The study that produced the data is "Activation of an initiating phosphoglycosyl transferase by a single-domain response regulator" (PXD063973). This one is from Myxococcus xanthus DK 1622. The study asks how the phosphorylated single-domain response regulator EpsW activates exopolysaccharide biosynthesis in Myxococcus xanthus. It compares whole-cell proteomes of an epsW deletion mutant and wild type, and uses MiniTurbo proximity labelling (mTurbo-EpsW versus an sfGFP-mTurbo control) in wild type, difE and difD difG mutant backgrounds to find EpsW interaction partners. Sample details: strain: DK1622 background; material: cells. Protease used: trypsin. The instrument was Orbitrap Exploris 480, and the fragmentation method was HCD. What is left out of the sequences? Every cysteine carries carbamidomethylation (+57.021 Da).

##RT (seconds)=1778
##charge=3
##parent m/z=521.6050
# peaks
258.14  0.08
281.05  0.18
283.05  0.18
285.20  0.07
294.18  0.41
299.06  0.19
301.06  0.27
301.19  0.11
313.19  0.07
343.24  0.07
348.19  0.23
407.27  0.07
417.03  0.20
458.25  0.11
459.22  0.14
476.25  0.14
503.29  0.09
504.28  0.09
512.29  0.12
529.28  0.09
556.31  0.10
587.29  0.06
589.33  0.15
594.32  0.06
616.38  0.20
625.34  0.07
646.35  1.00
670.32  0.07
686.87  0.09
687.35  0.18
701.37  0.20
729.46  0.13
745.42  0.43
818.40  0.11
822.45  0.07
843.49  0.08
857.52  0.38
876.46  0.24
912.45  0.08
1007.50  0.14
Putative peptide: GQLSGIMMVGLQGSGK, probability 90%
PTMs: none
Theoretical neutral mass: 1561.7956 Da
Mass error: -1.6 ppm
Intensity explained: 44%
Bonds covered: 7 of 15
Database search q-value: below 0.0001
From protein: Signal recognition particle protein (ffh, Q1D2W0)
Taxon: Myxococcus xanthus
Measured neutral mass: 1561.793 Da
What each peak is:
m/z 646.35: y7
m/z 745.42: y8
m/z 876.46: y9
m/z 348.19: y4
m/z 687.35: b7
m/z 589.33: y6
m/z 476.25: y5
m/z 1007.50: y10
m/z 459.22: y5-NH3
m/z 818.40: b8
m/z 556.31: b6
m/z 258.14: internal LSG
m/z 670.32: b7-NH3